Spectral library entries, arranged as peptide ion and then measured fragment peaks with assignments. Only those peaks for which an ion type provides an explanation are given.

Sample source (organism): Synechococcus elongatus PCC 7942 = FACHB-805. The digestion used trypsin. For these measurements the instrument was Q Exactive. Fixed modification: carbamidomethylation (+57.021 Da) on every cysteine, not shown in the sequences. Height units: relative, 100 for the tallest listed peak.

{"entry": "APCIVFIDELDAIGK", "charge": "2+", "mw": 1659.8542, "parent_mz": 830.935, "mass_to_charge": [120.08, 129.10, 133.04, 141.10, 147.11, 169.10, 186.12, 204.13, 229.12, 230.10, 245.08, 246.13, 247.14, 258.09, 274.12, 300.16, 301.13, 311.12, 317.22, 329.13, 358.16, 371.17, 373.19, 376.19, 388.26, 414.22, 442.21, 470.24, 473.19, 503.28, 505.23, 513.29, 541.28, 616.37, 688.35, 745.41, 860.44, 973.52, 1120.59, 1219.66, 1492.76], "intensity": [16, 20, 67, 43, 10, 34, 15, 47, 9, 17, 12, 33, 9, 69, 17, 13, 5, 9, 13, 100, 15, 44, 11, 5, 23, 20, 27, 14, 8, 15, 9, 10, 9, 10, 6, 8, 18, 14, 30, 22, 5], "label": ["imm(F)", "y1-H2O", "imm(C(cam))", "a2", "y1", "b2", "y2-H2O", "y2", "int. ID", "int. PC-CO", "int. DE", "int. CI-CO", "int. VF", "int. PC", "int. CI", "int. LDA", "a3", "b3-H2O", "y3", "b3", "int. IDE", "int. PCI", "int. CIV", "int. FID", "y4", "a4", "b4", "int. PCIV", "int. DELD", "y5", "int. FIDE", "a5", "b5", "y6", "b6", "y7", "y8", "y9", "y10", "y11", "y13"]}
P(correct): 99%